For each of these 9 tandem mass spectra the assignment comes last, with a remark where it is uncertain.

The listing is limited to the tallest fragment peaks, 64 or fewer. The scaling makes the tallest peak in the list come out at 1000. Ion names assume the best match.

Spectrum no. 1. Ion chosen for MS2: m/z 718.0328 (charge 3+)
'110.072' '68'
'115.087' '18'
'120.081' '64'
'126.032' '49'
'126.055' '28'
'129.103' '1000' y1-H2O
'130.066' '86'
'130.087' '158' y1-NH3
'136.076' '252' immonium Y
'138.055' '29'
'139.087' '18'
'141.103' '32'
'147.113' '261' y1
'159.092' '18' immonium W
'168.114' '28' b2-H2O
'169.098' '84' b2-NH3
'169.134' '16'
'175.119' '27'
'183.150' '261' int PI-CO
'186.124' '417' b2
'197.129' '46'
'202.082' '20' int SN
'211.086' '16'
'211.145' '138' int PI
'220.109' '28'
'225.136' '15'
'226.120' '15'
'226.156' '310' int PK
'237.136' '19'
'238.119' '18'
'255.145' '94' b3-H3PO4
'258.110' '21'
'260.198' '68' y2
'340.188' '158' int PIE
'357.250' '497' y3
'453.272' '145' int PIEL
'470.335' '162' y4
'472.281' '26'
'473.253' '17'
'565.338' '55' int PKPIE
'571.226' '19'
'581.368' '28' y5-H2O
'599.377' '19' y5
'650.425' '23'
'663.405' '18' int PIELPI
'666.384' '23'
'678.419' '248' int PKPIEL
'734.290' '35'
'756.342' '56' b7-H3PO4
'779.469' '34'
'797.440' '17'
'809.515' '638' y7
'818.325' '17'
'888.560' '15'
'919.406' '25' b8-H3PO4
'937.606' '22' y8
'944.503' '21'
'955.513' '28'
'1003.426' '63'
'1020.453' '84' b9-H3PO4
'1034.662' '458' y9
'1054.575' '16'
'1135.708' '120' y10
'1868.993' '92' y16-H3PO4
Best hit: GKS(+79.97)WSNNYTPKPIELPIK (about even, 60%); GKSWS(+79.97)NNYTPKPIELPIK (about even, 40%)
Localization is not certain.
Measured neutral mass: 2151.077 Da

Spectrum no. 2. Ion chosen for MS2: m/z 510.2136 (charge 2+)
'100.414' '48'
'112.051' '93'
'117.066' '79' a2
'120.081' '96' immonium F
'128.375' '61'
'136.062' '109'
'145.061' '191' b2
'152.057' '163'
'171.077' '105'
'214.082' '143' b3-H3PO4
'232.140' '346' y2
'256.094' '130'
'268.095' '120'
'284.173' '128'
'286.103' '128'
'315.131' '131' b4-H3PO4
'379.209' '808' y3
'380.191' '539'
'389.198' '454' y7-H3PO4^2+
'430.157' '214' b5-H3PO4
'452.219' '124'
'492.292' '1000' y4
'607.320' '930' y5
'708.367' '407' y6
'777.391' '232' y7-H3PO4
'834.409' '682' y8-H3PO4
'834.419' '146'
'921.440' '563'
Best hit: SGS(+79.97)TDIFGR (almost certain, 99%)
Precursor error: +0.5 ppm
Cleavages seen: 6 of 8
Measured neutral mass: 1018.413 Da
Order not shown by the fragments: S1-G2, G8-R9

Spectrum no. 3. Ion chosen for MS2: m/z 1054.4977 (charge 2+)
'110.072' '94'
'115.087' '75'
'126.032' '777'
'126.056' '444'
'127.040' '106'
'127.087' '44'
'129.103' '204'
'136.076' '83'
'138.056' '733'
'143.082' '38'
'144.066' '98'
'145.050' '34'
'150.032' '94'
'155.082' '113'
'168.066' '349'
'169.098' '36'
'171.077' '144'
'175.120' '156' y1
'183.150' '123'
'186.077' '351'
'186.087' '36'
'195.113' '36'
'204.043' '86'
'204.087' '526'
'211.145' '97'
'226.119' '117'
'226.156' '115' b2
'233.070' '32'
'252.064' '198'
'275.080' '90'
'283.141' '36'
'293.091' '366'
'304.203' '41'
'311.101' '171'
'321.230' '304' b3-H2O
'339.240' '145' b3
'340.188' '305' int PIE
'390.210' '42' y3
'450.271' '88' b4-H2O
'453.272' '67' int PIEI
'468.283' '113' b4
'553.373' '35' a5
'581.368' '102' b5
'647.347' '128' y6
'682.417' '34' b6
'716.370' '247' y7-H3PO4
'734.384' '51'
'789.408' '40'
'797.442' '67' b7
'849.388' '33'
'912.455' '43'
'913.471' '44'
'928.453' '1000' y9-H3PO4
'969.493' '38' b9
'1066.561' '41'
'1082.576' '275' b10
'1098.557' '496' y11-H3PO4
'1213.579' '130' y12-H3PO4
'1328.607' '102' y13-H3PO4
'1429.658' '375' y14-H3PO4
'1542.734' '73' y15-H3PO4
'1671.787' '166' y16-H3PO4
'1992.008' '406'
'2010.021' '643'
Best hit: KPIEITDDGLPDS(+79.97)GSLNTR (almost certain, 98%)
Precursor error: -1.2 ppm
Cleavages seen: 11 of 18
Measured neutral mass: 2106.981 Da
Order not shown by the fragments: K1-P2, D8-G9, P11-S13, G14-L16, N17-T18

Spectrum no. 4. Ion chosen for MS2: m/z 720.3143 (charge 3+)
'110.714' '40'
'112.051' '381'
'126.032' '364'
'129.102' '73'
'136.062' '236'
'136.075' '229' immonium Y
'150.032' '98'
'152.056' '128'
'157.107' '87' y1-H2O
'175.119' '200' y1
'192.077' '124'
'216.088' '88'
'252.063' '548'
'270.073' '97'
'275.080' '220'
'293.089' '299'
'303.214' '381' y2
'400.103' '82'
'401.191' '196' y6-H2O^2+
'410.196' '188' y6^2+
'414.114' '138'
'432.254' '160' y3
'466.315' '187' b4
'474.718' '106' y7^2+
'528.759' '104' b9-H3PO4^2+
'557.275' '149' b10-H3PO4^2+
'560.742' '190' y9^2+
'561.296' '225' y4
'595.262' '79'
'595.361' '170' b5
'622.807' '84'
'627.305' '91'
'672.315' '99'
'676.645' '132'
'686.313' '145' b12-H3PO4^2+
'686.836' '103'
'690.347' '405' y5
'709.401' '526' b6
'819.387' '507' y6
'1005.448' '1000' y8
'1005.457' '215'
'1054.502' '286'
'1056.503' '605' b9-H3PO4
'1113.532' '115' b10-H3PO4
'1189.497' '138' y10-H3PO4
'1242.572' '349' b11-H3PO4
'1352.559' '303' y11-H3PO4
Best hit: RPLVENYS(+79.97)DGEEEEEKR (almost certain, 99%)
Precursor error: -0.2 ppm
Cleavages seen: 12 of 16
Measured neutral mass: 2157.921 Da
Order not shown by the fragments: R1-V4, Y7-S8

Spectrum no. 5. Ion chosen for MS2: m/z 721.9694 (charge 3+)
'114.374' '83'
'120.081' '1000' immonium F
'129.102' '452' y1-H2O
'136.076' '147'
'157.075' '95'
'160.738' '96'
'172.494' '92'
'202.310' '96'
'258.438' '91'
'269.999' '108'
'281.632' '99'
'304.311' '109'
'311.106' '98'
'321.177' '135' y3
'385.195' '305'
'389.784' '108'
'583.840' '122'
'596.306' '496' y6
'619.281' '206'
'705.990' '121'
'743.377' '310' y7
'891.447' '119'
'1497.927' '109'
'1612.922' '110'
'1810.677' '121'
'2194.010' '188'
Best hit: KGTKDSDMS(+79.97)DEFFGFASSK (less likely, 25%); KGTKDS(+79.97)DMSDEFFGFASSK (less likely, 20%); KGT(+79.97)KDSDMSDEFFGFASSK (less likely, 10%); other (about even, 45%)
Localization is not certain.
Measured neutral mass: 2162.886 Da

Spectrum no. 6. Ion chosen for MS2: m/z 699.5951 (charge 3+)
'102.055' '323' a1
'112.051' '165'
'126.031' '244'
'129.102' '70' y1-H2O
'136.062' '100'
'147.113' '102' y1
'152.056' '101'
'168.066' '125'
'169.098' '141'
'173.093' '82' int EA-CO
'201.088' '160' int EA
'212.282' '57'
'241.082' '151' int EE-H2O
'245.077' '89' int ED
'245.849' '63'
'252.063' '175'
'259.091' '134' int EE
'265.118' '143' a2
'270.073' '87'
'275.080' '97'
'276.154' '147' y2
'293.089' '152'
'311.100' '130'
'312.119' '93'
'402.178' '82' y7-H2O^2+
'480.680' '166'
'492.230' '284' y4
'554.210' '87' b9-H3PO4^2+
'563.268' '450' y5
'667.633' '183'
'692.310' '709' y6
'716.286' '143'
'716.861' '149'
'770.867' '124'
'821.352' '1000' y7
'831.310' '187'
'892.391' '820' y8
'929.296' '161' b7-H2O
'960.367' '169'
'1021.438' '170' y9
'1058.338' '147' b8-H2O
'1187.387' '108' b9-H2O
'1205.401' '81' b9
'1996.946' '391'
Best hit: EYKDS(+79.97)EDEEAEEASEEK (highly likely, 85%); EY(+79.97)KDSEDEEAEEASEEK (less likely, 15%)
Localization is not certain.
Precursor error: +0.2 ppm
Cleavages seen: 8 of 16
Measured neutral mass: 2095.763 Da
Order not shown by the fragments: E1-E8, S14-E15

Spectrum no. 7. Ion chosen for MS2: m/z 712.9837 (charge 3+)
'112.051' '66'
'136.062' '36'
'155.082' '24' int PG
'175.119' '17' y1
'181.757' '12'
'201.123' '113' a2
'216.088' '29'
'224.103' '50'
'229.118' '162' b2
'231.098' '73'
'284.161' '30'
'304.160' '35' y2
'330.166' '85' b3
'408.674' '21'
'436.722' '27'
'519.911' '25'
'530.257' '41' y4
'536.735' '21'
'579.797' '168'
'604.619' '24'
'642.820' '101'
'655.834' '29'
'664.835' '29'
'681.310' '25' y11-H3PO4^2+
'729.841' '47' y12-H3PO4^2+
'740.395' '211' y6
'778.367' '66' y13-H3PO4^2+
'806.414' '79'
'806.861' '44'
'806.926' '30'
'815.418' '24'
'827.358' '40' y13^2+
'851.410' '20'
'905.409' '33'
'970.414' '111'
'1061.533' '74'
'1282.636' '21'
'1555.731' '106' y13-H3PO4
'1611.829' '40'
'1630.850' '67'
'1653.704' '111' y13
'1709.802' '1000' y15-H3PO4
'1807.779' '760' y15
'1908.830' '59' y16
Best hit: DLTPGPPS(+79.97)TRNT(+79.97)PLPEER (about even, 60%); DLTPGPPST(+79.97)RNT(+79.97)PLPEER (less likely, 25%); DLTPGPPS(+79.97)T(+79.97)RNTPLPEER (less likely, 10%)
Localization is not certain.
Measured neutral mass: 2135.929 Da

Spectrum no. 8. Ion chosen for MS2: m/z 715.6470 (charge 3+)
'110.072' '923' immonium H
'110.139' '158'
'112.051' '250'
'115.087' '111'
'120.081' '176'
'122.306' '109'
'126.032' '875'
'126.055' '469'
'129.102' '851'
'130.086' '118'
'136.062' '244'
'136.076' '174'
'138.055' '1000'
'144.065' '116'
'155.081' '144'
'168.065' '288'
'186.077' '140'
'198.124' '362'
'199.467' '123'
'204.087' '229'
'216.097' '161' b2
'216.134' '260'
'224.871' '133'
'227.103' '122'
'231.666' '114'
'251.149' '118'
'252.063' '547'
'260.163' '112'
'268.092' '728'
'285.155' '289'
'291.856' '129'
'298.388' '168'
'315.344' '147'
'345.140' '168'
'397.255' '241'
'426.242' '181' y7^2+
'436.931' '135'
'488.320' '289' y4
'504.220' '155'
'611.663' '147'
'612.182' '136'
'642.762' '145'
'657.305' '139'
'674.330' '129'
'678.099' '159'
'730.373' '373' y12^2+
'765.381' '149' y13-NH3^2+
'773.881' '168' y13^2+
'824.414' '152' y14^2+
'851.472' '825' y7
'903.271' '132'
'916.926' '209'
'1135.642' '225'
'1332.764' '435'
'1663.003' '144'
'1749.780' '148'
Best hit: SQS(+79.97)DTSLNEDHHPEIISR (about even, 60%); S(+79.97)QSDTSLNEDHHPEIISR (less likely, 25%)
Localization is not certain.
Measured neutral mass: 2143.919 Da

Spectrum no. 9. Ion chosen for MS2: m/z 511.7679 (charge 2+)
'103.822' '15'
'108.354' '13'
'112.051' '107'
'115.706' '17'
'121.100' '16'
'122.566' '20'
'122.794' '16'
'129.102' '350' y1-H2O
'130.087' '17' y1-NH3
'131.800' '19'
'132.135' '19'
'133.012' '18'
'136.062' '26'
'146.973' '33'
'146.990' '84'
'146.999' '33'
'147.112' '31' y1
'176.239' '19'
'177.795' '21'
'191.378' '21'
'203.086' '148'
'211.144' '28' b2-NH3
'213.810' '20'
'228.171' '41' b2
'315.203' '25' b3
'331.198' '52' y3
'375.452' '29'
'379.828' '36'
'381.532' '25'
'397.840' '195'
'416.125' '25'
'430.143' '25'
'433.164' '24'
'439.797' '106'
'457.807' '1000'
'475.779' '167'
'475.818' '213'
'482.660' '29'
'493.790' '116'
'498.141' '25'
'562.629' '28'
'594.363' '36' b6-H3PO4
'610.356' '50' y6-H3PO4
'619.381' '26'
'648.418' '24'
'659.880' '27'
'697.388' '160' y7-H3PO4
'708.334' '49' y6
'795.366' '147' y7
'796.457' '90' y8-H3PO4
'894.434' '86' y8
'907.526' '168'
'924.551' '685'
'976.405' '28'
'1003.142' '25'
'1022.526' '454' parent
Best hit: KVSPLS(+79.97)PSK (almost certain, 98%)
Precursor error: +0.3 ppm
Cleavages seen: 5 of 8
Measured neutral mass: 1021.521 Da
Order not shown by the fragments: P4-S6, P7-S8

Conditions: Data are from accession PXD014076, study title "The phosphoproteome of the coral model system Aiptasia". The sample originates from Exaiptasia diaphana. Proteins were subjected to digestion with trypsin. The peak lists were processed by MaxQuant, which moves fragments of known charge to their 1+ m/z.